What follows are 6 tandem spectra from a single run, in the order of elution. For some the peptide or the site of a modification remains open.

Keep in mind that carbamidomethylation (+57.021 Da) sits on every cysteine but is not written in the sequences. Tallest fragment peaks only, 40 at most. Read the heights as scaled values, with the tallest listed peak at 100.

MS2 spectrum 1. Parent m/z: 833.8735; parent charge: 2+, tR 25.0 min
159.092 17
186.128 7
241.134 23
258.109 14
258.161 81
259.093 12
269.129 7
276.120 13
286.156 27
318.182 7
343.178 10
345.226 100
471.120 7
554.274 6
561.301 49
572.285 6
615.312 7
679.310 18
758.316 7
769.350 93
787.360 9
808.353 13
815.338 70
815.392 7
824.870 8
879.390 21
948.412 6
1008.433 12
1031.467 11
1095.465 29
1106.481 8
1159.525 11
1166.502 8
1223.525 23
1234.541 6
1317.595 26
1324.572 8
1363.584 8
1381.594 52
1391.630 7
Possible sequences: not identified

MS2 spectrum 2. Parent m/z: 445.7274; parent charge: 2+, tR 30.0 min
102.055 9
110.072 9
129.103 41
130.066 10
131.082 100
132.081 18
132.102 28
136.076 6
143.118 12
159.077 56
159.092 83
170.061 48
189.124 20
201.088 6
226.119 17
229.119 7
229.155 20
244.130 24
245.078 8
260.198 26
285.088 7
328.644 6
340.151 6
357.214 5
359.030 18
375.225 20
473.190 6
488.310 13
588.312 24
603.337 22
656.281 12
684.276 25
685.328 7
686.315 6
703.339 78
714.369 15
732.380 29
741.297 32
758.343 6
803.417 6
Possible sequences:
- SAEDLDKL: 90%
Fragment assignments: E immonium at 102.06; a2 at 131.08; y1 at 132.10; b2 at 159.08; y2 at 260.20; y3-H2O at 357.21; y3 at 375.23; int(EDLD) at 473.19; y4 at 488.31; y5 at 603.34; y6-H2O at 714.37; y6 at 732.38; y7 at 803.42

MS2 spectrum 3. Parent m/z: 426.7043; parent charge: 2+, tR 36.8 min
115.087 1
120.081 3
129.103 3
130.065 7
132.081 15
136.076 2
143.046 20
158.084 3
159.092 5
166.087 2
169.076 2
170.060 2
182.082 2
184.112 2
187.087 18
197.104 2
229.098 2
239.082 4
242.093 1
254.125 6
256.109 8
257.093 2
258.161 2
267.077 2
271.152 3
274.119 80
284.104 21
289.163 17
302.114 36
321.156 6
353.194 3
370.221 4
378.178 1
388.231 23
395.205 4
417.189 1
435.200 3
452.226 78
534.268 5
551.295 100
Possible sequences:
- DWVGGRY: 85%
Fragment assignments: Y immonium at 136.08; W immonium at 159.09; y1 at 182.08; int(GGR) at 271.15; a2 at 274.12; b2-H2O at 284.10; b2 at 302.11; y2-NH3 at 321.16; int(VGGR) at 370.22; y3-NH3 at 378.18; y3 at 395.21; y4-NH3 at 435.20; y4 at 452.23; y5-NH3 at 534.27; y5 at 551.30

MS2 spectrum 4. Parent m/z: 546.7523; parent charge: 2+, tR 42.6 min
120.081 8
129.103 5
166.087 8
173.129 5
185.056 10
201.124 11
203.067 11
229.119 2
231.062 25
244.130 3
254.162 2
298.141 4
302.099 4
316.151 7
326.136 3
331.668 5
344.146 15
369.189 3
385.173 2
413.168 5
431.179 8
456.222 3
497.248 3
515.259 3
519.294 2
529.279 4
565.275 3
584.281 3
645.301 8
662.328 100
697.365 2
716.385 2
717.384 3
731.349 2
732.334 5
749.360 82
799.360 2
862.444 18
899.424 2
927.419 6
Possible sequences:
- DDLSPRDQF: 98%
Fragment assignments: F immonium at 120.08; y1 at 166.09; int(LS-CO) at 173.13; int(LS) at 201.12; a2 at 203.07; int(DL) at 229.12; b2 at 231.06; int(PR) at 254.16; a3 at 316.15; b3-H2O at 326.14; y5 2+ at 331.67; b3 at 344.15; int(PRD) at 369.19; b4-H2O at 413.17; b4 at 431.18; int(SPRD) at 456.22; int(PRDQ) at 497.25; y4 at 565.28; y5-NH3 at 645.30; y5 at 662.33; y6-H2O at 731.35; y6-NH3 at 732.33; y6 at 749.36; b7 at 799.36; y7 at 862.44; a8 at 899.42; b8 at 927.42

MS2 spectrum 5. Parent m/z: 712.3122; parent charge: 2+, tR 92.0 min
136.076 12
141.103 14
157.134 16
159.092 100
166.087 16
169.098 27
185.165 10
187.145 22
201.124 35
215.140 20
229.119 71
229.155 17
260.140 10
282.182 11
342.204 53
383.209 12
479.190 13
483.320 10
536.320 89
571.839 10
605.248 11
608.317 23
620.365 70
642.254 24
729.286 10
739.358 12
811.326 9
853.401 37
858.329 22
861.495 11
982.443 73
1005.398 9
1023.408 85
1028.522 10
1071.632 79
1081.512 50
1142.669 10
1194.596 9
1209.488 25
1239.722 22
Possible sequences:
- ITWPDEHYSEF: 90%
Fragment assignments: Y immonium at 136.08; W immonium at 159.09; y1 at 166.09; a2 at 187.15; b2 at 215.14; b3-H2O at 383.21; int(PDEH) at 479.19; y9 2+ at 605.25; int(PDEHY) at 642.25; int(PDEHYS) at 729.29; y6 at 811.33; y8-H2O at 1005.40; y8 at 1023.41; y9 at 1209.49
Looks chimeric with: DLLVENMGRVNY (2+), giving b2 at 229.12; b3 at 342.20; y5 at 608.32; y6 at 739.36; y7 at 853.40; y8 at 982.44; b9 at 1028.52; y9 at 1081.51; y10 at 1194.60

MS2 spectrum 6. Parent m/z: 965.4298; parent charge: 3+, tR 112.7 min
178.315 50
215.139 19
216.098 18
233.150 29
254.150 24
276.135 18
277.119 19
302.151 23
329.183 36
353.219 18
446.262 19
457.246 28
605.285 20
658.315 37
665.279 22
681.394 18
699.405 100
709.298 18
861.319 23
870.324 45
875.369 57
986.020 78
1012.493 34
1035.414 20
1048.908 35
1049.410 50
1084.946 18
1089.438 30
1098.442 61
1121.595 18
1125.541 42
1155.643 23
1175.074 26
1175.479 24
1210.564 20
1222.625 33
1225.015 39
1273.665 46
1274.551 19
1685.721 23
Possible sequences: no peptide assigned

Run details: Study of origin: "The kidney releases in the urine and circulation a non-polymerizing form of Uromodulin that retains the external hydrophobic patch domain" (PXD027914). Sampled organism(s): Homo sapiens. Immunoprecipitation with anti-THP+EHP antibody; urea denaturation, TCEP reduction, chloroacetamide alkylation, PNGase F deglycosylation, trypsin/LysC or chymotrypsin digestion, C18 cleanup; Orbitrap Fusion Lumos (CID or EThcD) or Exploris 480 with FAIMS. Sample conditions: method: Orbitrap Fusion Lumos, chymotrypsin digest, EThcD. Enzyme used for proteolysis: chymotrypsin. The data were collected using HCD fragmentation.